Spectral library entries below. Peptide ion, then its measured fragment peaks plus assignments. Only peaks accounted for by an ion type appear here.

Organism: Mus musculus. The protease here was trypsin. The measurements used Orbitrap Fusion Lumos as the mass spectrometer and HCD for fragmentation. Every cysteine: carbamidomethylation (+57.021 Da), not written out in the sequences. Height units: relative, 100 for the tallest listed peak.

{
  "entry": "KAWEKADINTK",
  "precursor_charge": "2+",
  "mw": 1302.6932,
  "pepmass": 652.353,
  "productMz": [129.102, 130.086, 147.113, 159.092, 182.129, 200.139, 230.150, 248.160, 258.122, 316.130, 362.203, 368.207, 386.218, 475.288, 497.248, 515.260, 544.279, 552.788, 570.297, 579.299, 588.307, 590.314, 643.845, 661.351, 789.446, 829.420, 900.476, 918.489, 942.498, 1056.542, 1087.544, 1104.569, 1157.597, 1175.607],
  "h": [98, 10, 29, 12, 11, 18, 10, 54, 13, 12, 31, 8, 25, 55, 9, 27, 13, 67, 9, 12, 60, 22, 100, 62, 72, 44, 11, 62, 21, 29, 13, 70, 22, 60],
  "assignment": ["y1-H2O", "y1-NH3", "y1", "Imm-W", "b2-H2O", "b2", "y2-H2O", "y2", "int(AW)", "int(WE)", "y3", "b3-H2O", "b3", "y4", "b4-H2O", "b4", "y9-NH3 2+", "y9 2+", "b10-H2O 2+", "b10 2+", "y10 2+", "y5", "precursor-NH3 2+", "y6", "y7", "b7", "y8-H2O", "y8", "b8", "b9", "y9-NH3", "y9", "b10", "y10"]
}
Certainty: secure, 99%